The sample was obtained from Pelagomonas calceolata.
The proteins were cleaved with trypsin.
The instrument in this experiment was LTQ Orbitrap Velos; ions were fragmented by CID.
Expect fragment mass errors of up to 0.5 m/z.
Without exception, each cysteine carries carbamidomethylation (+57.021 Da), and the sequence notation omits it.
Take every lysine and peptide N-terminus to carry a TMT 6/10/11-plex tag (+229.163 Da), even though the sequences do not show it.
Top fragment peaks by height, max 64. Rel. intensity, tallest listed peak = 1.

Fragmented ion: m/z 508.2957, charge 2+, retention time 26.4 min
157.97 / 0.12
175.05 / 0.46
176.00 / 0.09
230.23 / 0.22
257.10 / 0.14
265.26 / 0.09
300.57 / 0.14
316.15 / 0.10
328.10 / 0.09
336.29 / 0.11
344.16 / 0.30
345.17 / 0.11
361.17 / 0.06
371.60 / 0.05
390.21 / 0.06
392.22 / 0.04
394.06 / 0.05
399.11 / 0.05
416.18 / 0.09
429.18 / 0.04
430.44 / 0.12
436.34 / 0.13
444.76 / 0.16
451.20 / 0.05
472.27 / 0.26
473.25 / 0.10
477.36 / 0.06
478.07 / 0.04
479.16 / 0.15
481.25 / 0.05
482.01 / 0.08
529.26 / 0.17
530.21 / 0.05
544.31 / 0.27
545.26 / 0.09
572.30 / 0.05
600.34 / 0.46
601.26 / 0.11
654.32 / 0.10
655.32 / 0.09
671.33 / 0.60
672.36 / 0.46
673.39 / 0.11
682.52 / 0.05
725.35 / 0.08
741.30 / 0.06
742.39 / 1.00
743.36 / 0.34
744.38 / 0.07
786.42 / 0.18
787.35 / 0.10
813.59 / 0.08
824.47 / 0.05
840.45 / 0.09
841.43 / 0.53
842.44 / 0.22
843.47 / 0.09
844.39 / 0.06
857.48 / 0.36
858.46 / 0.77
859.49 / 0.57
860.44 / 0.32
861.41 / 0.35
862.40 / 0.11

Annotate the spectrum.
175.05 = y1, 345.17 = y3, 416.18 = y4, 544.31 = y6, 672.36 = y7, 344.16 = b1, 472.27 = b2, 529.26 = b3, 600.34 = b4, 671.33 = b5, 742.39 = b6, 841.43 = b7, 257.10 = y2-NH3, 399.11 = y4-NH3, 654.32 = b5-NH3, 725.35 = b6-NH3, 824.47 = b7-NH3, 316.15 = a1, 572.30 = a4, 473.25 = b2 isotope, 530.21 = b3 isotope, 545.26 = y6 isotope, 601.26 = b4 isotope, 673.39 = y7 isotope, 743.36 = b6 isotope, 842.44 = b7 isotope

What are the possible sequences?
NQGAAAVR
Match confidence: 0.99

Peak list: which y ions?
y1, y3, y4, y6 and y7.